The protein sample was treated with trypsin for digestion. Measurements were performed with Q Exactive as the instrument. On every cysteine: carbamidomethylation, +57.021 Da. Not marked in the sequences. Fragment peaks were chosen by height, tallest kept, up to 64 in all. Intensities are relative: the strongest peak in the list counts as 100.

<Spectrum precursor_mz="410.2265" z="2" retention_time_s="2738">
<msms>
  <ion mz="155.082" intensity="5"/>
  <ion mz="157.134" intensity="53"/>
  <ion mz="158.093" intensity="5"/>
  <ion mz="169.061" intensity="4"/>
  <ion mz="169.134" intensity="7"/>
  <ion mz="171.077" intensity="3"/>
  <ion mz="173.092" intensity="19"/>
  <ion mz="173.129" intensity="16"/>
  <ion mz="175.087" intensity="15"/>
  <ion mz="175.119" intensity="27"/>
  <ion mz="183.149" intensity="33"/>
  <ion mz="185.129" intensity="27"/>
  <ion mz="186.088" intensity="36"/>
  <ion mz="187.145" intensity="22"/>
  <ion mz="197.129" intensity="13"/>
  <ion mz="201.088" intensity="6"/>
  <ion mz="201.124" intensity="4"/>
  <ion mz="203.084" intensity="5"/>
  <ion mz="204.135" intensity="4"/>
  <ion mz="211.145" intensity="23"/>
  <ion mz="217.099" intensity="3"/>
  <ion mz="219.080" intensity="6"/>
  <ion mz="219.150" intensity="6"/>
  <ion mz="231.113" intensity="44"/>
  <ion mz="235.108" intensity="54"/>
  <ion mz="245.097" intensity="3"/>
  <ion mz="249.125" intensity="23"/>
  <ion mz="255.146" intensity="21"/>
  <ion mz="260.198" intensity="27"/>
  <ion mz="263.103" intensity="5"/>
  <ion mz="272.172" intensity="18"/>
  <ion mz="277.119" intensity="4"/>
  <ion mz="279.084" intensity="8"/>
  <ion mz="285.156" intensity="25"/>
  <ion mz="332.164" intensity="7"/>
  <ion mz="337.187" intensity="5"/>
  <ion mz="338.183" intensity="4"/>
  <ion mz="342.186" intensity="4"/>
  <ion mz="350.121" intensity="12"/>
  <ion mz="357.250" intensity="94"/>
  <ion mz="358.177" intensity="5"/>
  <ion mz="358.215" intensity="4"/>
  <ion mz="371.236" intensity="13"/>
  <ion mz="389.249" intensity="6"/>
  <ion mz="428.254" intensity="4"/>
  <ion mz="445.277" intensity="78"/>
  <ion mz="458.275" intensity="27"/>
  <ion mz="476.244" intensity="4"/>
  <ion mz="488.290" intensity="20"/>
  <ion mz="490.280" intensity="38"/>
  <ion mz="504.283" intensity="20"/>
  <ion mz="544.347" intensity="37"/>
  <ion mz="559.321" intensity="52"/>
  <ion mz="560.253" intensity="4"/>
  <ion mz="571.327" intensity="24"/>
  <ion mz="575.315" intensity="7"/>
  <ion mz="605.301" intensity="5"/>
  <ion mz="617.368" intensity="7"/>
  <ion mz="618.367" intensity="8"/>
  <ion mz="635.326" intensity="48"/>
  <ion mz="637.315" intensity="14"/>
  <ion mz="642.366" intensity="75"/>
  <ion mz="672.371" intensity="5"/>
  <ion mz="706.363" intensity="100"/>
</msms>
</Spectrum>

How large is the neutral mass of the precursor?
Mass (neutral) 818.438 Da, computed as (m/z − 1.00728) × 2.

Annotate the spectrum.
260.198 y2, 357.250 y3, 488.290 y4, 635.326 y5, 706.363 y6, 185.129 b2, 332.164 b3, 560.253 b5, 571.327 y5-CH4SO, 642.366 y6-CH4SO, 157.134 a2, 342.186 int(MPI), 350.121 int(AM[Oxidation]M)

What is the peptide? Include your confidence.
IAM[Oxidation]MPIK (prob. 0.90) or IAMM[Oxidation]PIK (prob. 0.10)